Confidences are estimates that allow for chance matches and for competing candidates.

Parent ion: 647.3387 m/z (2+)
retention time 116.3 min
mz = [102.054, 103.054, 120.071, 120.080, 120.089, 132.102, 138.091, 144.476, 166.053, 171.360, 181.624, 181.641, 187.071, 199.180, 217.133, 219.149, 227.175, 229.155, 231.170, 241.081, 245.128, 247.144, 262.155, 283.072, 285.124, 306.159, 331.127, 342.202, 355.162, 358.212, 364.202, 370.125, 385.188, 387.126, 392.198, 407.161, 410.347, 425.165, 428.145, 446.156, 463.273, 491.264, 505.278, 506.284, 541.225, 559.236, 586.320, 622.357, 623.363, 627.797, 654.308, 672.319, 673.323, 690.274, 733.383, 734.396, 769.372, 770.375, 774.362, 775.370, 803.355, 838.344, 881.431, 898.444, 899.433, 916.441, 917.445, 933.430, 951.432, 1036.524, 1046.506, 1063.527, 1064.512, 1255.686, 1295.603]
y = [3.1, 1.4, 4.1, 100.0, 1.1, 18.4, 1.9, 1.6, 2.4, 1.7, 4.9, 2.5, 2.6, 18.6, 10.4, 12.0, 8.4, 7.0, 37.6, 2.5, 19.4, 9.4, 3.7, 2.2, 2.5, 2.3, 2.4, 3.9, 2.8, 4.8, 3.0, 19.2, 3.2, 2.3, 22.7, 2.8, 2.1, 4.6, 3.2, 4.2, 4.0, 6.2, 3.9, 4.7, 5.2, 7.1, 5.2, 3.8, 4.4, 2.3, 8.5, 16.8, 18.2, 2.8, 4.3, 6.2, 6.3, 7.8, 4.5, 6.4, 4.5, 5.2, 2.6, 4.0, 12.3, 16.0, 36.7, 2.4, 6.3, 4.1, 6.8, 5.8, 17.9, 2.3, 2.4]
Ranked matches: {"LLDGSGEPFFVL": "very high"}
PTMs: none; Molecular formula: C62H92N12O18; Mass error: -1.9 ppm; Bonds covered: 7 of 11; Protein match: Mannose-1-phosphate guanylyltransferase 1 (CYT1, O22287); Location: 97-108; Organism: Arabidopsis thaliana; Measured neutral mass: 1292.663 Da; Cleavage: one end was not made by the enzyme; Residues whose order the peaks leave open: G4-E7
Peaks accounted for: 102.054 is immonium E | 120.080 is immonium F | 132.102 is y1+ | 187.071 is int GE | 199.180 is a2+ | 217.133 is int PF-CO | 219.149 is int FV-CO | 227.175 is b2+ | 231.170 is y2+ | 245.128 is int PF | 247.144 is int FV | 331.127 is int GSGE | 342.202 is b3+ | 392.198 is int PFF | 491.264 is int PFFV | 622.357 is y5+ | 654.308 is b7-H2O+ | 672.319 is b7+ | 769.372 is b8+ | 916.441 is b9+

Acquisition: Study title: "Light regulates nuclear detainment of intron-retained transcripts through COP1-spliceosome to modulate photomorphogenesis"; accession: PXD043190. Source organism: Arabidopsis thaliana. Conditions of this sample: genotype: DCS2 overexpression (YFP tag); treatment: immunoprecipitation bait DCS2 (YFP tag). The proteins were cleaved with trypsin. Instrument: Orbitrap Fusion; fragmentation: HCD.